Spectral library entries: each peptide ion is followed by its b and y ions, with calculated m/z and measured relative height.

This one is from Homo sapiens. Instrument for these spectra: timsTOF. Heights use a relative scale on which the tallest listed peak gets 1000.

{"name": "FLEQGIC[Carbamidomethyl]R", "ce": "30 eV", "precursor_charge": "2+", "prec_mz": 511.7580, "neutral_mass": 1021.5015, "peaks": [[633.314,1000,"y(5)"],[762.356,545,"y(6)"],[261.160,328,"b(2)"],[875.440,317,"y(7)"],[505.255,299,"y(4)"],[335.150,153,"y(2)"],[448.234,134,"y(3)"]]}

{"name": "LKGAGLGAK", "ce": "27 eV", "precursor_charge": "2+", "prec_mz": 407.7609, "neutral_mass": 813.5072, "peaks": [[573.336,1000,"y(7)"],[427.266,178,"b(5)"],[516.314,176,"y(6)"],[275.171,156,"y(3)"],[597.372,141,"b(7)"],[445.277,123,"y(5)"],[388.255,97,"y(4)"],[668.409,77,"b(8)"]]}

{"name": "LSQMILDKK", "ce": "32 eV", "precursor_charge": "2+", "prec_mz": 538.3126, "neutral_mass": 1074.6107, "peaks": [[747.443,1000,"y(6)"],[616.403,700,"y(5)"],[275.208,435,"y(2)"],[390.235,340,"y(3)"],[329.182,336,"b(3)"],[503.319,273,"y(4)"],[801.417,273,"b(7)"],[460.222,265,"b(4)"],[962.534,237,"y(8)"],[875.502,213,"y(7)"],[573.307,170,"b(5)"]]}

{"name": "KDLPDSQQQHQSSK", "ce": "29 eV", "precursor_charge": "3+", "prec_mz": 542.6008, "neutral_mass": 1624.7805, "peaks": [[635.295,1000,"y(11)++"],[520.754,663,"b(9)++"],[357.213,584,"b(3)"],[696.829,584,"b(12)++"],[321.177,506,"y(3)"],[740.345,476,"b(13)++"],[749.350,470,"y(13)++"],[1172.529,464,"y(10)"],[569.293,392,"b(5)"],[656.325,374,"b(6)"],[586.294,355,"y(5)"],[691.837,319,"y(12)++"],[1040.501,289,"b(9)"],[454.266,247,"b(4)"],[714.353,181,"y(6)"],[842.411,133,"y(7)"]]}